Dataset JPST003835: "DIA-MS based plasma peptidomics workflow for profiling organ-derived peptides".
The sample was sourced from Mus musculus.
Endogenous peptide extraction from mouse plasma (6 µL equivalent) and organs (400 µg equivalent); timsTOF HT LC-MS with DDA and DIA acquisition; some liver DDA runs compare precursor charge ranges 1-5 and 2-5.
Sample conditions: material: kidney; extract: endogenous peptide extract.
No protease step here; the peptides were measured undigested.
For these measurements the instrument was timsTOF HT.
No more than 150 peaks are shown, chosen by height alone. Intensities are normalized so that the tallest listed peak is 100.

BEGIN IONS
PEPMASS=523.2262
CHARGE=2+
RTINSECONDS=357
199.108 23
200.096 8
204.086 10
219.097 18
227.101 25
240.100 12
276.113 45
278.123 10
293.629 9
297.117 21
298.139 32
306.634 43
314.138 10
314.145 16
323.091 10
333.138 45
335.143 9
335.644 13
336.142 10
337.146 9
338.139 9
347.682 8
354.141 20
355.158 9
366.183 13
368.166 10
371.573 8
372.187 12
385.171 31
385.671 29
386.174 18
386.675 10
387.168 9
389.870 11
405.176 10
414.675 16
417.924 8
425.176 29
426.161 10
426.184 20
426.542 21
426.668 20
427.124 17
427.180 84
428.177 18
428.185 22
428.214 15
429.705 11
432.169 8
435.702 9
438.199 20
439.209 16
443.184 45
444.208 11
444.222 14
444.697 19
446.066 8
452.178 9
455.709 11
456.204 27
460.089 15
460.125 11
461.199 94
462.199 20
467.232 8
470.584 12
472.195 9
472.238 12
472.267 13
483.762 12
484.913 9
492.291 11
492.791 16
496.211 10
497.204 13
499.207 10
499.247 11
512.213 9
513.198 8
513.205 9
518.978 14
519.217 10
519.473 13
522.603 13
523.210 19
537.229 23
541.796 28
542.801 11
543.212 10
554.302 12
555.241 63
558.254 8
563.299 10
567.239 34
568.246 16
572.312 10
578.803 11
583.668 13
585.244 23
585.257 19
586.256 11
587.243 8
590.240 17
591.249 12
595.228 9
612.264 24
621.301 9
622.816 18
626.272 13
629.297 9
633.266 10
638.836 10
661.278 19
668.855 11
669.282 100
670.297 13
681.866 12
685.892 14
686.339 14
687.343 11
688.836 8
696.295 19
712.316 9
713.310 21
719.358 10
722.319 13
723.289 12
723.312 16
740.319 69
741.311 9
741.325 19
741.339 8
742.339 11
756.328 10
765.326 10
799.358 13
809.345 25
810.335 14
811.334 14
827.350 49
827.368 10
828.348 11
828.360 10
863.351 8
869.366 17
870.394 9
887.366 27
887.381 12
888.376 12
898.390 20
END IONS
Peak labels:
219.10: y2
333.14: y4
461.20: y5
590.24: y6
661.28: y7
887.38: y9
385.17: b4
456.20: b5
585.26: b6
713.31: b7
827.35: b9
898.39: b10
443.18: y5-18
869.37: y9-18
438.20: b5-18
567.24: b6-18
809.35: b9-18
428.21: a5
799.36: a9
870.39: a10
298.14: APE internal
314.15: QGGA internal
427.18: PEAE internal
555.24: PEAEQ internal
612.26: PEAEQG internal
428.19: PEAE internal isotope
462.20: y5 isotope
568.25: b6-18 isotope
586.26: b6 isotope
591.25: y6 isotope
828.35: b9 isotope
828.36: b9 isotope
Rank 1: SAPEAEQGGAE
Assignment confidence: 0.99
Modified residues: none | Formula: C41H64N12O20 | Calculated mass: 1044.4360 Da | Error: +1.8 ppm | Explained intensity: 34%